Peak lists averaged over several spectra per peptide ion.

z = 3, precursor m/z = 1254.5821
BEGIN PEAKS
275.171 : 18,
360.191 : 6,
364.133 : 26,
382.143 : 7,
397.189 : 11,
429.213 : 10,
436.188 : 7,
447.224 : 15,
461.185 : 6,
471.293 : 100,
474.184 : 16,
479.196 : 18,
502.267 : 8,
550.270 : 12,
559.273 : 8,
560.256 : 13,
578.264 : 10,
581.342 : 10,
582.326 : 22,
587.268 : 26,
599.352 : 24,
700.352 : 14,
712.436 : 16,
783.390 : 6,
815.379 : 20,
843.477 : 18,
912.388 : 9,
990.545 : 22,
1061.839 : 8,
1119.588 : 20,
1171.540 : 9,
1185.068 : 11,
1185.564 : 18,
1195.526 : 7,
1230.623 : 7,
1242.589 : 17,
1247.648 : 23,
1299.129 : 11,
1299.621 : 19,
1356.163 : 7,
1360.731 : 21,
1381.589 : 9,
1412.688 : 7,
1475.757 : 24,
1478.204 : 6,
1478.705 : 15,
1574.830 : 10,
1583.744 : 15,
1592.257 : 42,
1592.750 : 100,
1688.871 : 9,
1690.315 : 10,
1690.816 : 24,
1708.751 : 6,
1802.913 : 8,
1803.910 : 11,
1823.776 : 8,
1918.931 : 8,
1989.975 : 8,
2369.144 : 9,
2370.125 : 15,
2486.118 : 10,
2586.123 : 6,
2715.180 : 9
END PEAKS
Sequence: YSMPVPMMNIIN[Deamidated]GGEHADN[Deamidated]NVDIQEFMIQPVGAK, probability 0.55 / YSMPVPMMN[Deamidated]IINGGEHADN[Deamidated]NVDIQEFMIQPVGAK, probability 0.15 / YSMPVPMMNIIN[Deamidated]GGEHADNN[Deamidated]VDIQEFMIQPVGAK, probability 0.15 / YSMPVPMMN[Deamidated]IIN[Deamidated]GGEHADNNVDIQEFMIQPVGAK, probability 0.10
These differ only in where the modification sits.
From protein: Enolase (eno, P0A6P9); Protein's organism: Escherichia coli
Peak identities, taking the likeliest candidate: y3 (275.171), y5 (471.293), y6 (599.352), y7 (712.436), y8 (843.477), y9 (990.545), y10 (1119.588), y11 (1247.648), y12 (1360.731), y13 (1475.757), y14 (1574.830), y15 (1688.871), y16 (1803.910), y17 (1918.931), y18 (1989.975), y22 (2370.125), y22(2+) (1185.564), y24(2+) (1299.621), y25(2+) (1356.163), y27(2+) (1478.705), y29(2+) (1592.750), y31(2+) (1690.816), b3 (382.143), b4 (479.196), b5 (578.264), y6-17 (582.326), y11-17 (1230.623), y29-18(2+) (1583.744), b3-18 (364.133), b4-18 (461.185), b5-18 (560.256), a5 (550.270), internal PMMN (474.184), internal PMMNI (587.268), internal PMMNII (700.352)

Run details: The sample was taken from Escherichia coli. Peptides were fragmented with HCD.